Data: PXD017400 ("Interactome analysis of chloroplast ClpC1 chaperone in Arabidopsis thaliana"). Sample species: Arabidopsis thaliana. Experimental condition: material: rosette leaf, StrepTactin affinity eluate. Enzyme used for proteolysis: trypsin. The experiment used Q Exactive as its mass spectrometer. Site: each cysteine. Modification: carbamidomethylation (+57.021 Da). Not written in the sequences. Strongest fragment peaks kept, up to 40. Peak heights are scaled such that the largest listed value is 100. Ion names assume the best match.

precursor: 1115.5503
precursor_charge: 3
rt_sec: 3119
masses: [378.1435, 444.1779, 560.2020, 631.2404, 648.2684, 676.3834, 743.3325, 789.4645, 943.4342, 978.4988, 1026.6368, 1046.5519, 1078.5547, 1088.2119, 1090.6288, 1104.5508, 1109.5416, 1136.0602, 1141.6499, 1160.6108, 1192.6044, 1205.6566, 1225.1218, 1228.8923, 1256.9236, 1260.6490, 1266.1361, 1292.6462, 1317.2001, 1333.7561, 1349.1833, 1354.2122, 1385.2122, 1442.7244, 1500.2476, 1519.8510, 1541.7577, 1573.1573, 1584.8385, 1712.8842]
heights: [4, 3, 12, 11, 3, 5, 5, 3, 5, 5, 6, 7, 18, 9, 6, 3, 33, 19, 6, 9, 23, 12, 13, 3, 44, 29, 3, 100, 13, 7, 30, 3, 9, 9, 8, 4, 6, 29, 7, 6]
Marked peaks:
- y5, 676.3834
- y6, 789.4645
- y9, 1090.6288
- y10, 1205.6566
- y11, 1333.7561
- y14, 1712.8842
- y16^2+, 978.4988
- y18^2+, 1078.5547
- y19^2+, 1136.0602
- y20^2+, 1192.6044
- y22^2+, 1292.6462
- y23^2+, 1349.1833
- b6, 648.2684
- y9-CH4SO, 1026.6368
- y13-CH4SO, 1519.8510
- y18-CH4SO^2+, 1046.5519
- y20-CH4SO^2+, 1160.6108
- y22-CH4SO^2+, 1260.6490
- b5-NH3, 560.2020
- b6-NH3, 631.2404
- b7-H2O, 743.3325
- p-H2O^3+, 1109.5416
Rank 1: QAFDDAIAELDSLNEESYKDSTLIM(ox)QLLR
P(correct): 0.90
Also possible: -
Modified residues: oxidation on M25; Elemental formula: C144H230N36O53S; Calculated monoisotopic mass: 3343.6130 Da; Precursor mass error: +4.8 ppm